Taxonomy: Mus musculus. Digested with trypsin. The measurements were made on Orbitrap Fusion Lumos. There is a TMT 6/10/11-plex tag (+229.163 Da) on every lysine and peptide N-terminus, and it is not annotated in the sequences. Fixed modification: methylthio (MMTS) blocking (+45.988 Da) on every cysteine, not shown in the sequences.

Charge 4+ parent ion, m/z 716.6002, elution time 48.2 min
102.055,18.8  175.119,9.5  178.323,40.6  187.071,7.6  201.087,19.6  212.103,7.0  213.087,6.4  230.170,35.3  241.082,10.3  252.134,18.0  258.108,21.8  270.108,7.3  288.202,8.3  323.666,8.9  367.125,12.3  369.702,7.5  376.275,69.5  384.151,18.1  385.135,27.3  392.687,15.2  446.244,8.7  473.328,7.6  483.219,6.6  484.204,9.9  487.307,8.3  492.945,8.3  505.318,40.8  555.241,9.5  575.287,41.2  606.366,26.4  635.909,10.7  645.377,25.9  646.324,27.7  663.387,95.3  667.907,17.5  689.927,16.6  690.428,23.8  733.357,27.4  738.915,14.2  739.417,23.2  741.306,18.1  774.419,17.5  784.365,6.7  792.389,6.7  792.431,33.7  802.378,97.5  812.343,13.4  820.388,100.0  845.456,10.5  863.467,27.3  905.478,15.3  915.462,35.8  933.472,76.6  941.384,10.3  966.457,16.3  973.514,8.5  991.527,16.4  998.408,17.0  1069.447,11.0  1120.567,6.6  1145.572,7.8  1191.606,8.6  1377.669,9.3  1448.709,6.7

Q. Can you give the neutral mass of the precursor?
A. First m/z − 1.00728, then × 4: 2862.372 Da.

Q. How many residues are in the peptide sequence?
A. It contains 25 residues.

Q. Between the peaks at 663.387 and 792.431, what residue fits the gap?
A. Gap: 129.044 | Match: glutamate (E) | Residue mass: 129.043

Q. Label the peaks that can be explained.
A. 376.275 = y1 +K, 505.318 = y2 +E, 606.366 = y3 +T, 663.387 = y4 +G, 792.431 = y5 +E, 863.467 = y6 +A, 991.527 = y8 +GA, 1120.567 = y9 +E, 1191.606 = y10 +A, 1377.669 = y12 +GE, 1448.709 = y13 +A, 446.244 = b2 +SE, 575.287 = b3 +E, 646.324 = b4 +A, 733.357 = b5 +S, 820.388 = b6 +S, 933.472 = b7 +L, 487.307 = y2-H2O, 645.377 = y4-H2O, 774.419 = y5-H2O, 845.456 = y6-H2O, 973.514 = y8-H2O, 802.378 = b6-H2O, 915.462 = b7-H2O, 792.389 = a6, 905.478 = a7, 187.071 = GE internal, 201.087 = EA internal, 212.103 = PN internal, 258.108 = AGE internal, 384.151 = PNGD internal, 483.219 = PNGDV internal, 102.055 = imm E, 230.170 = tag ion

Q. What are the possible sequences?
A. SEEASSLPNGDVAGEAEGAAEGTEK
Confidence: 0.99